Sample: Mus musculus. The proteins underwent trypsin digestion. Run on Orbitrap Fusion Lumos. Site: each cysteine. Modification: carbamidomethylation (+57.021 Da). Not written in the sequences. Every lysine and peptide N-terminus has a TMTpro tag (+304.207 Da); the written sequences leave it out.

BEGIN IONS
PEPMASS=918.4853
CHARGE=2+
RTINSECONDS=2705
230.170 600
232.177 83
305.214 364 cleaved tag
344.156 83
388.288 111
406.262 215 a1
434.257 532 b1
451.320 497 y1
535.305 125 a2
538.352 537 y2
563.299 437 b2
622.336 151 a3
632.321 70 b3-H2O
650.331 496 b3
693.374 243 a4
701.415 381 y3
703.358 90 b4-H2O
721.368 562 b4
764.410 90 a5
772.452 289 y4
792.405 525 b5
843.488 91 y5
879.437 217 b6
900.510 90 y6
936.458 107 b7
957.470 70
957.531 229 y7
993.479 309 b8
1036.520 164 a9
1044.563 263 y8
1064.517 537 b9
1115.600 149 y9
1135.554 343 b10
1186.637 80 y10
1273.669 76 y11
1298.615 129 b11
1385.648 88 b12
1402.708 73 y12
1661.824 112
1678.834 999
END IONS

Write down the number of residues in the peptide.
Peptide length = 13 residues.

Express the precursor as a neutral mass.
1834.956 Da, the result of (m/z minus 1.00728) times 2.

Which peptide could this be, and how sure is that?
EESAASGGAAYSK
Confidence: confident

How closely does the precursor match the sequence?
The m/z should be 918.4852 in theory, so the error is +0.1 ppm.

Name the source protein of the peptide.
Thyroid hormone receptor-associated protein 3 (Thrap3, Q569Z6), residues 334 to 346.